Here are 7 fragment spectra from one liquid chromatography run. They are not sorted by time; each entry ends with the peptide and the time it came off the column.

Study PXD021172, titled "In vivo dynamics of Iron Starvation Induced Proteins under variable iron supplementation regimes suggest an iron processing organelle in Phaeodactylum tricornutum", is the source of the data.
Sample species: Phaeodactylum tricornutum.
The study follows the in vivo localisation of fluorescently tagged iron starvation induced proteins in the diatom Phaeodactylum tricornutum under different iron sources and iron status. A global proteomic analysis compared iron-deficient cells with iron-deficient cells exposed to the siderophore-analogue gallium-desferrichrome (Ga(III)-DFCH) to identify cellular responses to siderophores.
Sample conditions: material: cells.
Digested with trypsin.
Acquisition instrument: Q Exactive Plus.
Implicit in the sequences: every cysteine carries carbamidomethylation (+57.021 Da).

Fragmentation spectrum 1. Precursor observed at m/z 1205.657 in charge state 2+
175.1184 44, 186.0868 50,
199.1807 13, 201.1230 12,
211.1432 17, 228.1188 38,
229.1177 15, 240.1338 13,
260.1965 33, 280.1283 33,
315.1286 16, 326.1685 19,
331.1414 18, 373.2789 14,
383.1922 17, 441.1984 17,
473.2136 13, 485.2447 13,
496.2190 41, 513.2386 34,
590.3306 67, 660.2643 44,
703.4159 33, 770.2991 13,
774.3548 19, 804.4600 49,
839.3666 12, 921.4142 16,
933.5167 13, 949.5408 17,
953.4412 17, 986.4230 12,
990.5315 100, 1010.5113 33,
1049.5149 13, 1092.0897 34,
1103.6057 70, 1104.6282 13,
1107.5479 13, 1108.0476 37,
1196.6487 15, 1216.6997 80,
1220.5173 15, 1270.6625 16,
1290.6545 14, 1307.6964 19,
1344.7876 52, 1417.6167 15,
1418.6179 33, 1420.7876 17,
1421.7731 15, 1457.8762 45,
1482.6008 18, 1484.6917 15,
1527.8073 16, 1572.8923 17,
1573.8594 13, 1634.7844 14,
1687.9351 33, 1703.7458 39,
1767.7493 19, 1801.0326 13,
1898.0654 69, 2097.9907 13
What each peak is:
mz,ion
260.1965,y2
373.2789,y3
590.3306,y5
703.4159,y6
804.4600,y7
933.5167,y8
990.5315,y9
1103.6057,y10
1216.6997,y11
1344.7876,y12
1457.8762,y13
1572.8923,y14
1687.9351,y15
1801.0326,y16
1898.0654,y17
949.5408,y17++
1092.0897,y20++
513.2386,b5
953.4412,b9
1307.6964,b12
1420.7876,b13
496.2190,b5-NH3
1290.6545,b12-NH3
1010.5113,b19-H2O++
485.2447,a5
1196.6487,prec-H2O++
186.0868,QG internal
201.1230,LD-CO internal
211.1432,PL internal
229.1177,LD internal
326.1685,PLD internal
331.1414,IGC internal
441.1984,PLDD internal
Matches:
#1 VQGNNPLDDLKLLGETIGCLIK 0.99
RT (min): 93.7

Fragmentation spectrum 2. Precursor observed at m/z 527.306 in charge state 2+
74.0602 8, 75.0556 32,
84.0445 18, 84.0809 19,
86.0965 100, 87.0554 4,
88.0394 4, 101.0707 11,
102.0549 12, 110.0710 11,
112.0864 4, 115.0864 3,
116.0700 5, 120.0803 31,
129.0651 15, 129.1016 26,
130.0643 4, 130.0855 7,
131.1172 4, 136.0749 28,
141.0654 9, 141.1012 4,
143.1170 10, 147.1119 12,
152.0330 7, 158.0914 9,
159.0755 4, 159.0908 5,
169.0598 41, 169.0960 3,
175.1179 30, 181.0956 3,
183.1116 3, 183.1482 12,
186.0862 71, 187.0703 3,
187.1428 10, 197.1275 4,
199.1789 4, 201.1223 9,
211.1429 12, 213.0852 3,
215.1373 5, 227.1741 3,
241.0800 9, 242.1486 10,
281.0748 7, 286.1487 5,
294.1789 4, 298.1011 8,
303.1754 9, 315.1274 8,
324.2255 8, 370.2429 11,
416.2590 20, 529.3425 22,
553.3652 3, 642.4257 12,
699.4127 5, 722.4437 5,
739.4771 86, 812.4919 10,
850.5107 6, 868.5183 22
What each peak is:
mz,ion
175.1179,y1
303.1754,y2
416.2590,y3
529.3425,y4
642.4257,y5
739.4771,y6
370.2429,y6++
868.5183,y7
186.0862,b2
315.1274,b3
286.1487,y2-NH3
850.5107,y7-H2O
169.0598,b2-NH3
298.1011,b3-NH3
158.0914,a2
183.1482,PL-CO internal
199.1789,LL-CO internal
211.1429,PL internal
227.1741,LL internal
242.1486,LQ internal
324.2255,PLL internal
84.0445,immonium E-H2O
86.0965,immonium L/I
101.0707,immonium Q
102.0549,immonium E
112.0864,immonium R-NH3
Matches:
#1 GQEPLLLQR 0.99
RT (min): 36.4

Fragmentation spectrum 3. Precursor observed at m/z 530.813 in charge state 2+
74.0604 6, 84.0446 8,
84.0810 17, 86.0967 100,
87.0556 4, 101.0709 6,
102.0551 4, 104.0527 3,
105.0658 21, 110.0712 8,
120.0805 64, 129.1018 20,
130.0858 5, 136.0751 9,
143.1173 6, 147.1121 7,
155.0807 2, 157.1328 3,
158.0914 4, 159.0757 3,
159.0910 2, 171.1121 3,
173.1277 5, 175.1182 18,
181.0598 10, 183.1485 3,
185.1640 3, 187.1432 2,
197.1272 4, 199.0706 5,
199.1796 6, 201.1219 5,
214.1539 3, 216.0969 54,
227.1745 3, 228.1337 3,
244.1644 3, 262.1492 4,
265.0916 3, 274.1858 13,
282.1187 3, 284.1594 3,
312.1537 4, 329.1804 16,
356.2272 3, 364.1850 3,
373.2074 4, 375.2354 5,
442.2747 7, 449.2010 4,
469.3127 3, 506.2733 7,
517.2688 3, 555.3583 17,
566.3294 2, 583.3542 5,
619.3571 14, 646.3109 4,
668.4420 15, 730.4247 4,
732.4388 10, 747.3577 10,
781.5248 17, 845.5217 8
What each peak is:
mz,ion
175.1182,y1
506.2733,y4
619.3571,y5
732.4388,y6
845.5217,y7
216.0969,b2
329.1804,b3
158.0914,y1-NH3
442.2747,y4-CH4SO
555.3583,y5-CH4SO
668.4420,y6-CH4SO
781.5248,y7-CH4SO
199.0706,b2-NH3
312.1537,b3-NH3
199.1796,LI-CO internal
227.1745,LI internal
84.0446,immonium Q-NH3
86.0967,immonium L/I
101.0709,immonium Q
104.0527,immonium M
Matches:
#1 SQLILAM(ox)LR 0.99
RT (min): 47.0

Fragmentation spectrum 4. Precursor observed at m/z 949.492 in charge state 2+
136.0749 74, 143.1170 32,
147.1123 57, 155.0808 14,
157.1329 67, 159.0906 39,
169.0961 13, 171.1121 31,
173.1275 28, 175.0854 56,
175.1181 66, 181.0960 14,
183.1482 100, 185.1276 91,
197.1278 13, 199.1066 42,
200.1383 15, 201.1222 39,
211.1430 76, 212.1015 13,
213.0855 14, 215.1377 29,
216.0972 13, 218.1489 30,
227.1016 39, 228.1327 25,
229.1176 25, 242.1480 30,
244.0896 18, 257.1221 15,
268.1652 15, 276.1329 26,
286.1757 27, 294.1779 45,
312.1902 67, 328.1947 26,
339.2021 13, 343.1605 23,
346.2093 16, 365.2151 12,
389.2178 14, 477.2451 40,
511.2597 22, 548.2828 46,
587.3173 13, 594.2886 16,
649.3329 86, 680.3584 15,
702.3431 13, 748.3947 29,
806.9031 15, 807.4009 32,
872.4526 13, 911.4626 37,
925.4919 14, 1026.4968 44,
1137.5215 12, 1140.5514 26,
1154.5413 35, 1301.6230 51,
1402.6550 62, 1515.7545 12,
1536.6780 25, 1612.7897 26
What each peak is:
mz,ion
147.1123,y1
218.1489,y2
346.2093,y3
477.2451,y4
548.2828,y5
649.3329,y6
748.3947,y7
911.4626,y8
1026.4968,y9
1154.5413,y10
1301.6230,y11
1402.6550,y12
1515.7545,y13
1612.7897,y14
806.9031,y14++
185.1276,b2
286.1757,b3
200.1383,y2-H2O
201.1222,y2-NH3
328.1947,y3-H2O
1137.5215,y10-NH3
268.1652,b3-H2O
365.2151,b4-H2O
157.1329,a2
171.1121,TP-CO internal
181.0960,TP-H2O internal
183.1482,PL-CO internal
197.1278,LT-H2O internal
199.1066,TP internal
211.1430,PL internal
215.1377,LT internal
216.0972,QD-CO internal
244.0896,QD internal
276.1329,FQ internal
294.1779,LTP-H2O internal
312.1902,LTP internal
587.3173,PLTFQ internal
702.3431,PLTFQD internal
136.0749,immonium Y
Matches:
#1 ALTPLTFQDYVTAMQAK 0.99
RT (min): 71.7

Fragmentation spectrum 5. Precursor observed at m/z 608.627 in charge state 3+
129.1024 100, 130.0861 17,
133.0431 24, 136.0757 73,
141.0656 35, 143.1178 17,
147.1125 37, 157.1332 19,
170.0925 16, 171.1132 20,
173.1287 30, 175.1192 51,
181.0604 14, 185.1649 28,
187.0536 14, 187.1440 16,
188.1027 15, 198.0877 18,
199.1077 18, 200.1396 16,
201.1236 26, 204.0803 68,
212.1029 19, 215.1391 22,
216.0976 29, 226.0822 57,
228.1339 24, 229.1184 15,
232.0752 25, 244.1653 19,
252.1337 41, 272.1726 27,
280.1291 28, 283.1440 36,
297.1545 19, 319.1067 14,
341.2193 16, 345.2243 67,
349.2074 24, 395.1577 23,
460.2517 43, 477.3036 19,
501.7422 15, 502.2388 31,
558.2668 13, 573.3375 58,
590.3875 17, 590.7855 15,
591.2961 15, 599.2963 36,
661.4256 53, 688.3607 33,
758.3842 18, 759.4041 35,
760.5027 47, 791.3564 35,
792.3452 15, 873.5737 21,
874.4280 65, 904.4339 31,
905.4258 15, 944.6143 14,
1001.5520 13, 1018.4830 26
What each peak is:
mz,ion
147.1125,y1
349.2074,y3
477.3036,y4
590.3875,y5
661.4256,y6
873.5737,y8
944.6143,y9
232.0752,b2
319.1067,b3
129.1024,y1-H2O
130.0861,y1-NH3
133.0431,a1
204.0803,a2
Matches:
#1 CASSDDDEALVALKTTK 0.99
RT (min): 33.7

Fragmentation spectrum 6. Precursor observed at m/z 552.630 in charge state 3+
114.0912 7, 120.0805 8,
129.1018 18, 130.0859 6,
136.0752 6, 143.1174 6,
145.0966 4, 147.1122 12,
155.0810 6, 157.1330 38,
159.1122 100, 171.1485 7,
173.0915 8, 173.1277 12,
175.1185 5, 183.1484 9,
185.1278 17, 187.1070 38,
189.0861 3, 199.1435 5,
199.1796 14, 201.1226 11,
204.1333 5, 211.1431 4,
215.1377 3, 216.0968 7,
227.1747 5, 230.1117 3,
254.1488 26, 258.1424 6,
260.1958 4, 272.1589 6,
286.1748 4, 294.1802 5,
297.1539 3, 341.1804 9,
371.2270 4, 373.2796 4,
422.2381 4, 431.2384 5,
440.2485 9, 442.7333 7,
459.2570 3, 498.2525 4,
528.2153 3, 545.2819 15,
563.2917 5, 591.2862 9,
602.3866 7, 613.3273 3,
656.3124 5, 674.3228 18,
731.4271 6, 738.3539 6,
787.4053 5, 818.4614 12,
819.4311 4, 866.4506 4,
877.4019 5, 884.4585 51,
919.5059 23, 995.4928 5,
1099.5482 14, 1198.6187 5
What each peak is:
mz,ion
147.1122,y1
294.1802,y2
431.2384,y3
545.2819,y5
674.3228,y6
787.4053,y7
884.4585,y8
442.7333,y8++
1099.5482,y10
1198.6187,y11
187.1070,b2
258.1424,b3
129.1018,y1-H2O
130.0859,y1-NH3
656.3124,y6-H2O
866.4506,y8-H2O
995.4928,y9-NH3
498.2525,y9-NH3++
341.1804,b4-H2O
440.2485,b5-H2O
159.1122,a2
145.0966,AT-CO internal
155.0810,AT-H2O internal
171.1485,VV-CO internal
173.0915,AT internal
173.1277,TV-CO internal
183.1484,PI-CO internal
199.1435,VV internal
201.1226,TV internal
211.1431,PI internal
216.0968,SQ internal
254.1488,VAT-H2O internal
272.1589,VAT internal
371.2270,VATV internal
591.2862,PIEGGH internal
120.0805,immonium F
Matches:
#1 SVATVVSQPIEGGHFK 0.99
Looks chimeric with: ALTSETQLLK, charge 2, m/z 552.32; its peaks: b2 185.1278, y2 260.1958, b3 286.1748, y3 373.2796, y5 602.3866, y6 731.4271, y7 818.4614, y8 919.5059
RT (min): 35.4

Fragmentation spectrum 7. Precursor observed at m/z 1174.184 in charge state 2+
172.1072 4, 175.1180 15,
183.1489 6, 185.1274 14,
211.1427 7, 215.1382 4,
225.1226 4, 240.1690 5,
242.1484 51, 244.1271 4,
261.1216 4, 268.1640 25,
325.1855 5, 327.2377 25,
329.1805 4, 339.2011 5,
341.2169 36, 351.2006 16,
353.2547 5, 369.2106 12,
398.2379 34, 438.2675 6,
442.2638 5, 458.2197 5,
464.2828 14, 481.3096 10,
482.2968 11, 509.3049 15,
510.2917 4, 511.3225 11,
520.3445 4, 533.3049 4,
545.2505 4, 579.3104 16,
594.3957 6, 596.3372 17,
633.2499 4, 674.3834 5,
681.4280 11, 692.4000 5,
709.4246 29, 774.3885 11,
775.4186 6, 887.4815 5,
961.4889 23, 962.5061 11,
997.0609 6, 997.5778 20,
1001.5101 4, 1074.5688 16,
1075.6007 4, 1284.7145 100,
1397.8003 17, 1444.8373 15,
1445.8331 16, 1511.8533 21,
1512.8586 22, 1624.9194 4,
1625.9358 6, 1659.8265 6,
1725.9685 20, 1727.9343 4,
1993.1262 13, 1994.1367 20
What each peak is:
mz,ion
341.2169,y3
398.2379,y4
511.3225,y5
674.3834,y6
961.4889,y9
1074.5688,y10
1284.7145,y12
1397.8003,y13
1624.9194,y15
1725.9685,y16
1993.1262,y19
997.0609,y19++
185.1274,b2
242.1484,b3
509.3049,b6
481.3096,a6
183.1489,LP-CO internal
211.1427,LP internal
215.1382,IT internal
268.1640,GLP internal
325.1855,NLP internal
329.1805,TLN internal
339.2011,AGLP internal
369.2106,PGIT internal
438.2675,LNLP internal
442.2638,ITLN internal
482.2968,PGITL internal
510.2917,PIIGE internal
596.3372,PGITLN internal
1625.9358,y15 isotope
1994.1367,y19 isotope
Matches:
#1 LAGLPGITLNLPIIGETYLGPPK 0.99
RT (min): 92.7